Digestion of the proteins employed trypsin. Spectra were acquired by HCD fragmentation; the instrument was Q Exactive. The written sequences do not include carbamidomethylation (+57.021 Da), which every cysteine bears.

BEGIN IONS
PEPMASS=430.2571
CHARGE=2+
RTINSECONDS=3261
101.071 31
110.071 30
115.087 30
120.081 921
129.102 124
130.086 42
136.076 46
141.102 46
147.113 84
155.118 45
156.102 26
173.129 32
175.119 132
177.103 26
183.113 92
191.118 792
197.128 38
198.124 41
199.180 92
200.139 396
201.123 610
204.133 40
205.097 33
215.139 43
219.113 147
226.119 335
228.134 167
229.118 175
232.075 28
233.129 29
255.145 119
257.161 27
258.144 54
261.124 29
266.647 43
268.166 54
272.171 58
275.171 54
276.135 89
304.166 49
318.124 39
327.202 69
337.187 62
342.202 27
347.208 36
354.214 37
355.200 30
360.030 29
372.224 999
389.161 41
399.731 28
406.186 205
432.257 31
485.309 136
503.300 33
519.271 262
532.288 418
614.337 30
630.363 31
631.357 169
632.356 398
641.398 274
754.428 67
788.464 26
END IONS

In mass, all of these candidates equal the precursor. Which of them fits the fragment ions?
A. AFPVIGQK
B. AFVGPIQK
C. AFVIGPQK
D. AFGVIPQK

(D)

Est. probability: 0.99
Matched peaks: y3 372.224 | F immonium 120.081 | a2 191.118 | int PQ 226.119 | y6 641.398 | b2 219.113 | y4 485.309 | y1-H2O 129.102 | b3 276.135 | y1 147.113 | y2 275.171 | y2-NH3 258.144 | int FGV 304.166 | y1-NH3 130.086 | int PQ-CO 198.124 | y3-H2O 354.214 | int FG 205.097 | Q immonium 101.071 | y3-NH3 355.200 | y2-H2O 257.161 | y7 788.464 | int FG-CO 177.103